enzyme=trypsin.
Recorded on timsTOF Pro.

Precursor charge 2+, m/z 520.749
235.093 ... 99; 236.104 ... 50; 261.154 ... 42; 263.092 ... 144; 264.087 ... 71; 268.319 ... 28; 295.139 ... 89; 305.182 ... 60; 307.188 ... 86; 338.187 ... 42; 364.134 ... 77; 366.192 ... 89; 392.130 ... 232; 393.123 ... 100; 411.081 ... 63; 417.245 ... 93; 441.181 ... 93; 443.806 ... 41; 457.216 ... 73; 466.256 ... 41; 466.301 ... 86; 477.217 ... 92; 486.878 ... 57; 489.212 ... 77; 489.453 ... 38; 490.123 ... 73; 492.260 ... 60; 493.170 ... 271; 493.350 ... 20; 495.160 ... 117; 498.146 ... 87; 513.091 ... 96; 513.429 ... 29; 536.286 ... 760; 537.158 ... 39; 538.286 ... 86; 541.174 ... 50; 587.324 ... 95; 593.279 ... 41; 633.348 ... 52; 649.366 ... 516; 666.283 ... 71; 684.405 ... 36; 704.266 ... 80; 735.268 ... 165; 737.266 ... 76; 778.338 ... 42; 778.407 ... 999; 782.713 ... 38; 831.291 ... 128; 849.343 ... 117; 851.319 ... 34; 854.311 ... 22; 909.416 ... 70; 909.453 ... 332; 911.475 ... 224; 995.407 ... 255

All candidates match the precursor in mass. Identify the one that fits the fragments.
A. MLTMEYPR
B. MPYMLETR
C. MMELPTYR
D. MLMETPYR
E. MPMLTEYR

Answer: C

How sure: confident
Peak identities: 338.187: y2, 536.286: y4, 649.366: y5, 778.407: y6, 909.453: y7, 263.092: b2, 392.130: b3, 235.093: a2, 364.134: a3